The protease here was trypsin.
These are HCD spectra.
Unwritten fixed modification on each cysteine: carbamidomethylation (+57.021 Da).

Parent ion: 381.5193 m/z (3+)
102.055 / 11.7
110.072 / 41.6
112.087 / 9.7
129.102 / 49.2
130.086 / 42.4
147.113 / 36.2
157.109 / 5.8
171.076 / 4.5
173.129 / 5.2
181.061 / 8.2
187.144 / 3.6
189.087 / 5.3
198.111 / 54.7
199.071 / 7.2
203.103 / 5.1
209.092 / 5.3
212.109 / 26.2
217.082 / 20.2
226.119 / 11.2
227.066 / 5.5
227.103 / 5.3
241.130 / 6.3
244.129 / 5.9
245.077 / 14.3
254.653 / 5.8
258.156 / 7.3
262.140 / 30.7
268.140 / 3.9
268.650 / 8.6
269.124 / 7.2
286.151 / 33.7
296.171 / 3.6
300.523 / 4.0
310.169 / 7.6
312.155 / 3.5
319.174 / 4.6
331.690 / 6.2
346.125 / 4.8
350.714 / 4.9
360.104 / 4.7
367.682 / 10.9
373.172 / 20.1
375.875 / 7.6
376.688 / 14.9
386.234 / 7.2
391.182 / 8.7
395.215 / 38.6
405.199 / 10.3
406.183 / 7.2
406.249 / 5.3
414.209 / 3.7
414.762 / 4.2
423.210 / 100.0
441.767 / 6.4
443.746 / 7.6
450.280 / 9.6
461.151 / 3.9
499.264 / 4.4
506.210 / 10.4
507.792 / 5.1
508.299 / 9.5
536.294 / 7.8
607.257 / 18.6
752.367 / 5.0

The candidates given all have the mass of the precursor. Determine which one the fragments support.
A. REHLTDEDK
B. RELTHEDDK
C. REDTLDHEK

Result: A, REHLTDEDK.

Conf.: 0.99
Ion assignments: 423.210: b3; 129.102: y1-H2O; 130.086: y1-NH3; 110.072: H immonium; 395.215: a3; 147.113: y1; 286.151: b2; 262.140: y2; 212.109: b3(2+); 217.082: TD internal; 373.172: y3-H2O; 607.257: y5; 376.688: b6(2+); 245.077: DE internal; 102.055: E immonium; 367.682: b6-H2O(2+); 506.210: y4; 405.199: b3-H2O; 112.087: R-NH3 immonium; 508.299: a4; 391.182: y3; 268.650: b4(2+); 536.294: b4; 310.169: b5-H2O(2+); 258.156: a2; 269.124: b2-NH3; 406.183: b3-NH3; 199.071: TD-H2O internal; 244.129: y2-H2O; 227.066: DE-H2O internal; 189.087: TD-CO internal; 203.103: b3-H2O(2+); 752.367: b6; 346.125: TDE internal; 360.104: DED internal; 319.174: b5(2+); 268.140: b2-H2O; 461.151: TDED internal